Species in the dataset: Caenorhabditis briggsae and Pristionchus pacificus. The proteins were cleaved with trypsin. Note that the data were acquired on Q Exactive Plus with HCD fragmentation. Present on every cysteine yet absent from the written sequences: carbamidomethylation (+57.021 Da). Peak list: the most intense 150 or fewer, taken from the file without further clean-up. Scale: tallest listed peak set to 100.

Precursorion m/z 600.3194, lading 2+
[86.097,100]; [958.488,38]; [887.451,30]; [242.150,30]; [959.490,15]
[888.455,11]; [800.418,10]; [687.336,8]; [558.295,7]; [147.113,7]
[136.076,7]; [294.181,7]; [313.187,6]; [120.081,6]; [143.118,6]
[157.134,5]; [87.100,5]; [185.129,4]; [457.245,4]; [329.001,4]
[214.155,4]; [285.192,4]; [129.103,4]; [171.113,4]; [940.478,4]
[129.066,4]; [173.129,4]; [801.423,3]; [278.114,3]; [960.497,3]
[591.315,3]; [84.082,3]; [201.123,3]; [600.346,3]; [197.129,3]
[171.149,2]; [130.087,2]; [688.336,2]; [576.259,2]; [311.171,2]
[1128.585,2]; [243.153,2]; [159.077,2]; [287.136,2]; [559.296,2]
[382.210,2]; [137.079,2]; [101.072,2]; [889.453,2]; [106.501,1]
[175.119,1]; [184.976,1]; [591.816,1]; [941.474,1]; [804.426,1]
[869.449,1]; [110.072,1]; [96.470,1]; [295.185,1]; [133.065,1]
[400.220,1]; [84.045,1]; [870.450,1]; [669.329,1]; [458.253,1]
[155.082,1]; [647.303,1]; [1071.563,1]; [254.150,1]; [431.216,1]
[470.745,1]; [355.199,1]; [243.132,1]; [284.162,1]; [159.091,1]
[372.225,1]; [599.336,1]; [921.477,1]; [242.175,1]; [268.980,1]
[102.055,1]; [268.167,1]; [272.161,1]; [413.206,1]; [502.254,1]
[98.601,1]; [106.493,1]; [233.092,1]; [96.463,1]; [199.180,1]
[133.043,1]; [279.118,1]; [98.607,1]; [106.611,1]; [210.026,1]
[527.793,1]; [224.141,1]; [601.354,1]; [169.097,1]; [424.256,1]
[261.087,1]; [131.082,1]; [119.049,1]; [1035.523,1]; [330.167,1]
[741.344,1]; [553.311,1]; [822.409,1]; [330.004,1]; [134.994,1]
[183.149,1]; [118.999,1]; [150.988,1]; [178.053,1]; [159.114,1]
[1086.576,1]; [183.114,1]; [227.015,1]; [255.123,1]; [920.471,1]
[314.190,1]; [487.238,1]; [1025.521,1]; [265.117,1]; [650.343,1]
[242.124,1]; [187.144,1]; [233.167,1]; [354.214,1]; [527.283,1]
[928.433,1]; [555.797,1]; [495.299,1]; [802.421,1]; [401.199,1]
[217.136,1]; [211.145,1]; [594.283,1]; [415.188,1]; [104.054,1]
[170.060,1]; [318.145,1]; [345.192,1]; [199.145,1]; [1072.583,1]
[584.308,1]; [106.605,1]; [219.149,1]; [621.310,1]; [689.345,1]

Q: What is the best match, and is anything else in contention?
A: AGIASLETYFK
How sure: very high, 99%

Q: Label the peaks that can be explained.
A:
mz,ion
86.097,Imm-L/I
958.488,y8
887.451,y7
242.150,b3
959.490,y8 isotope
888.455,y7 isotope
800.418,y6
687.336,y5
558.295,y4
147.113,y1
136.076,Imm-Y
294.181,y2
313.187,b4
120.081,Imm-F
143.118,int. GI-CO
157.134,int. IA-CO
87.100,Imm-L/I isotope
185.129,int. IA
457.245,y3
214.155,a3
285.192,a4
129.103,y1-H2O
171.113,int. GI
940.478,y8-H2O
129.066,b2
173.129,int. SL-CO
801.423,y6 isotope
960.497,y8 2nd isotope
591.315,precursor-H2O++
84.082,Imm-K-NH3
201.123,int. SL
130.087,y1-NH3
688.336,y5 isotope
1128.585,y10
243.153,b3 isotope
159.077,int. AS
559.296,y4 isotope
382.210,b5-H2O
137.079,Imm-Y isotope
101.072,a2
889.453,y7 2nd isotope
591.816,precursor-H2O++ isotope
941.474,y8-H2O isotope
869.449,y7-H2O
295.185,y2 isotope
400.220,b5
84.045,Imm-E-H2O
870.450,y7-H2O isotope
669.329,y5-H2O
1071.563,y9
254.150,int. IAS-H2O
431.216,int. SLET
470.745,y8-H2O++
243.132,int. LE
372.225,a5
102.055,Imm-E
272.161,int. IAS
224.141,b3-H2O
131.082,int. AS-CO
1035.523,b10-H2O
330.167,int. SLE
183.114,int. SL-H2O
314.190,b4 isotope
265.117,int. TY
527.283,y9-H2O++
555.797,y10-H2O++
802.421,y6 2nd isotope
689.345,y5 2nd isotope